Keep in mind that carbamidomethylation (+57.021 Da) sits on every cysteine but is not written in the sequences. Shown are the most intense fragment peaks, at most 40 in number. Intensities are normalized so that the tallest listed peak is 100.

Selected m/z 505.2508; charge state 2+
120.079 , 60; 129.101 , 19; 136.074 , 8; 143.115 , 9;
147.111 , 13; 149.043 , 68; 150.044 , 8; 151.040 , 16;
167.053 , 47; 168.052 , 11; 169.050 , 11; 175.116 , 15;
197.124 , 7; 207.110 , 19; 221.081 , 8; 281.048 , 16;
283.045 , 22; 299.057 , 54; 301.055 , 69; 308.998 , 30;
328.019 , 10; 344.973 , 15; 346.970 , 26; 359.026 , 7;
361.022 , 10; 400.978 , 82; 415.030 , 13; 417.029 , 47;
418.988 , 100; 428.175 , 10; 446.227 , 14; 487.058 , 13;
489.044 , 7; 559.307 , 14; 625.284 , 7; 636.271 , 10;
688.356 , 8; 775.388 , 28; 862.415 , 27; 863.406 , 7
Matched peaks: 175.116 y1 +R, 446.227 y4 +AEA, 559.307 y5 +I, 688.356 y6 +E, 775.388 y7 +S, 862.415 y8 +S, 207.110 a2, 120.079 F immonium
Match: FSSEIAEAR
Probability: 99%
Competing matches: none in contention
Calculated mass: 1008.4876 Da; Intensity explained: 19%; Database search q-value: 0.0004; Precursor neutral mass: 1008.487 Da; Order taken from the database: A6-A8

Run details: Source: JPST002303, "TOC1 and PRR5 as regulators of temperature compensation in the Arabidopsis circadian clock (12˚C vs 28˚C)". Sample origin: Arabidopsis thaliana. Enzyme: trypsin. For these measurements the instrument was Orbitrap Exploris 480 and fragmentation was done by HCD.